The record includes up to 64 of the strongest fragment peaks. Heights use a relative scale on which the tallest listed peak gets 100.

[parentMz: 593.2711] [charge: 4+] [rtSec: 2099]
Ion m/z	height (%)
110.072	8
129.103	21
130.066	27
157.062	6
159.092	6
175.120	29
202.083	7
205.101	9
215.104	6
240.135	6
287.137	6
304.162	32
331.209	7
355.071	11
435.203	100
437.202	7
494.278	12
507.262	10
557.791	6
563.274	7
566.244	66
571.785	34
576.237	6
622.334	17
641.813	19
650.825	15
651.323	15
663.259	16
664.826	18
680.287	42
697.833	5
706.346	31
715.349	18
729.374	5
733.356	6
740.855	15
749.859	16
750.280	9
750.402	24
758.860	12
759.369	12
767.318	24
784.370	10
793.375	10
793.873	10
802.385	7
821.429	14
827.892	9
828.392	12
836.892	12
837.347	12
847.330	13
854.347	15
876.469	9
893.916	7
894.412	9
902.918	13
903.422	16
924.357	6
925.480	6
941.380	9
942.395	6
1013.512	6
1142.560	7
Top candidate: KQLNSGTFHEWTSSSNMMER
ID confidence: very strong
Runners-up: n/a
Modified residues: none
Chemical formula: C99H152N30O34S2
Mass error: +1.0 ppm
Cleavages seen: 11 of 19
Source protein: Serpin B11 (SERPINB11, Q96P15)
Precursor neutral mass: 2369.055 Da
Interpreted peaks: 435.203: y3; 566.244: y4; 680.287: y5; 571.785: b10++; 304.162: y2; 706.346: b12-H2O++; 175.120: y1; 767.318: y6; 664.826: b11++; 715.349: b12++; 903.422: b16++ iso1; 749.859: b13-H2O++; 663.259: y5-NH3; 854.347: y7; 902.918: b16++; 759.369: b13++ iso1; 836.892: b15-H2O++; 758.860: b13++; 507.262: b9++; 793.873: b14-NH3++; 793.375: b14-H2O++; 941.380: y8; 894.412: b16-NH3++; 110.072: Imm-H; 802.385: b14++; 893.916: b16-H2O++; 1142.560: b10; 202.083: internal NS; 563.274: b10-NH3++; 287.137: y2-NH3; 159.092: Imm-W; 1013.512: b9; 924.357: y8-NH3; 240.135: b2-NH3

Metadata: The sample comes from Homo sapiens. Precursor fragmentation: HCD.